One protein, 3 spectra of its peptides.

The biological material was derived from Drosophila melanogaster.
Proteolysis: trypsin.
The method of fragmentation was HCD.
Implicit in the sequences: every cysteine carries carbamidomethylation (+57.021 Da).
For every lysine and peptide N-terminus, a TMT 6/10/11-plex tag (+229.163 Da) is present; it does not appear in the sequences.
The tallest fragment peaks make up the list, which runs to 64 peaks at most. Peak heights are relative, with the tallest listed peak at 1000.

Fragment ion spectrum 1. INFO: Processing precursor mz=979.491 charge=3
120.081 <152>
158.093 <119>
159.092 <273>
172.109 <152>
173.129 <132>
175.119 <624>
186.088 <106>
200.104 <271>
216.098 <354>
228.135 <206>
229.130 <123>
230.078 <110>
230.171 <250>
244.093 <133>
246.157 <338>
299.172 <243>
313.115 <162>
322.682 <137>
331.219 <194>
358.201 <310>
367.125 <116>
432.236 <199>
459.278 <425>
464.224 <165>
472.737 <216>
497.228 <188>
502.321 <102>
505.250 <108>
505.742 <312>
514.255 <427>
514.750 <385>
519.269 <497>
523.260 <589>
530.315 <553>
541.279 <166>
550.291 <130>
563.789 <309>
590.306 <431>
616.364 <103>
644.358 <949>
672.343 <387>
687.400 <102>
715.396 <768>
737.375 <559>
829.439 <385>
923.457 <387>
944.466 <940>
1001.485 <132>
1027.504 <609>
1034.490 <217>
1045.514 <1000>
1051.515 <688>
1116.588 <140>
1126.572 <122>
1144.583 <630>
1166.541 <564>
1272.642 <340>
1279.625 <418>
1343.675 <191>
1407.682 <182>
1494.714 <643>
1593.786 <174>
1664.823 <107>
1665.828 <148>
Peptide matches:
#1 TQANANDTVQAVSQLDQWFASWAR (firm)
Peaks accounted for:
* 1045.514 = b8
* 644.358 = b4
* 944.466 = b7
* 715.396 = b5
* 1051.515 = y8
* 1494.714 = y12
* 1144.583 = b9
* 175.119 = y1
* 1027.504 = b8-H2O
* 1166.541 = y9
* 737.375 = y6
* 530.315 = b3
* 519.269 = y4
* 590.306 = y5
* 459.278 = b2
* 1279.625 = y10
* 923.457 = y7
* 829.439 = b6
* 216.098 = int SQ
* 1272.642 = b10
* 246.157 = y2
* 159.092 = imm. W
* 200.104 = int QA
* 230.171 = cleaved tag
* 299.172 = int VQA
* 1034.490 = y8-NH3
* 228.135 = int VQ
* 432.236 = y3
* 331.219 = b1
* 1343.675 = b11
* 1407.682 = y11
* 1593.786 = y13
* 120.081 = imm. F
* 172.109 = int QA-CO
* 1665.828 = y14 M+1
* 1116.588 = a9
* 244.093 = int DQ
* 229.130 = y2-NH3
* 1126.572 = b9-H2O
* 158.093 = y1-NH3
* 230.078 = int ND
* 1664.823 = y14
* 186.088 = int AN
* 616.364 = a4
* 502.321 = a3
* 687.400 = a5

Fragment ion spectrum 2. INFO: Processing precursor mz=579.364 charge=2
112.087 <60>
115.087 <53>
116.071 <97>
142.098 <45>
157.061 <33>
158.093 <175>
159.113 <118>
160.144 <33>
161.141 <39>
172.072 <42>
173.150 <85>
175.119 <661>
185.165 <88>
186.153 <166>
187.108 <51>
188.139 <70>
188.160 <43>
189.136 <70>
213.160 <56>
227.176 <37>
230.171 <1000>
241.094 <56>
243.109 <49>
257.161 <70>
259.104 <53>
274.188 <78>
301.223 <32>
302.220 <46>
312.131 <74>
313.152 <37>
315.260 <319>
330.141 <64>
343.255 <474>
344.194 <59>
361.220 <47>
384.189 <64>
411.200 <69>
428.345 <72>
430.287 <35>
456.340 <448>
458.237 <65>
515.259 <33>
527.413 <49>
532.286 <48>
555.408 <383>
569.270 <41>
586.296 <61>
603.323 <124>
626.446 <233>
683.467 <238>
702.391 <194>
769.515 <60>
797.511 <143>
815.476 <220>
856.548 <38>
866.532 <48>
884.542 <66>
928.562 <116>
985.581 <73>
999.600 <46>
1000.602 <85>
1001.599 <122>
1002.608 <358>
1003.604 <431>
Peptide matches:
#1 LIVAGNSVR (firm)
Peaks accounted for:
* 230.171 = cleaved tag
* 175.119 = y1
* 343.255 = b1
* 456.340 = b2
* 555.408 = b3
* 315.260 = a1
* 683.467 = b5
* 626.446 = b4
* 815.476 = y8
* 702.391 = y7
* 158.093 = y1-NH3
* 797.511 = b6
* 603.323 = y6
* 159.113 = int SV-CO
* 185.165 = int IV-CO
* 274.188 = y2
* 428.345 = a2
* 257.161 = y2-NH3
* 884.542 = b7
* 458.237 = y4-NH3
* 330.141 = int AGNS
* 586.296 = y6-NH3
* 112.087 = imm. R-NH3
* 769.515 = a6
* 344.194 = y3-NH3
* 213.160 = int IV
* 241.094 = int GNS-H2O
* 259.104 = int GNS
* 187.108 = int SV
* 243.109 = int AGN
* 527.413 = a3
* 866.532 = b7-H2O
* 532.286 = y5
* 361.220 = y3
* 172.072 = int GN
* 856.548 = a7
* 515.259 = y5-NH3

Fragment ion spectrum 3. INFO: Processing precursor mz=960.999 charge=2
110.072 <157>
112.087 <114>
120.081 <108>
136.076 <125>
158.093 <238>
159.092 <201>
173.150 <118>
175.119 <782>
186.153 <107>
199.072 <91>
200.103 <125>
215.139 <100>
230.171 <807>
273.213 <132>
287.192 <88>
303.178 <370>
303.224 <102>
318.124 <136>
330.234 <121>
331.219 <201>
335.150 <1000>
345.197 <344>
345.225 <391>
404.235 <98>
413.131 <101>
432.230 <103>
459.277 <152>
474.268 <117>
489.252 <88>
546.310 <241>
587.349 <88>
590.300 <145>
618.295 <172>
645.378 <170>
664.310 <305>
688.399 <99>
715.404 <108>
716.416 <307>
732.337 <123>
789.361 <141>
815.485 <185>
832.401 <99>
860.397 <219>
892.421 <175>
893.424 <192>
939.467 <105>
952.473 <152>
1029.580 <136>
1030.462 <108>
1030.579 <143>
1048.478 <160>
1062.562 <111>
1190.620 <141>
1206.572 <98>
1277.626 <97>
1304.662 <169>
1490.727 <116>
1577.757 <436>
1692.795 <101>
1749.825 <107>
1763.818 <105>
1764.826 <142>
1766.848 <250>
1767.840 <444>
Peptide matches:
#1 TQSVAVVDLDTLDCR (firm)
Peaks accounted for:
* 335.150 = y2
* 230.171 = cleaved tag
* 175.119 = y1
* 716.416 = b5
* 664.310 = y5
* 546.310 = b3
* 158.093 = y1-NH3
* 331.219 = b1
* 893.424 = y7 M+1
* 815.485 = b6
* 892.421 = y7
* 645.378 = b4
* 459.277 = b2
* 1030.579 = b8 M+1
* 1029.580 = b8
* 318.124 = y2-NH3
* 112.087 = imm. R-NH3
* 303.224 = a1

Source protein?
DNA polymerase delta subunit 2 (PolD2, Q9W088).

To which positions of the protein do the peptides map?
LIVAGNSVR (216-224), TQANANDTVQAVSQLDQWFASWAR (239-262), TQSVAVVDLDTLDCR (408-422).

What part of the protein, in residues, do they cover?
Sequence coverage: 48/431 residues, 11%.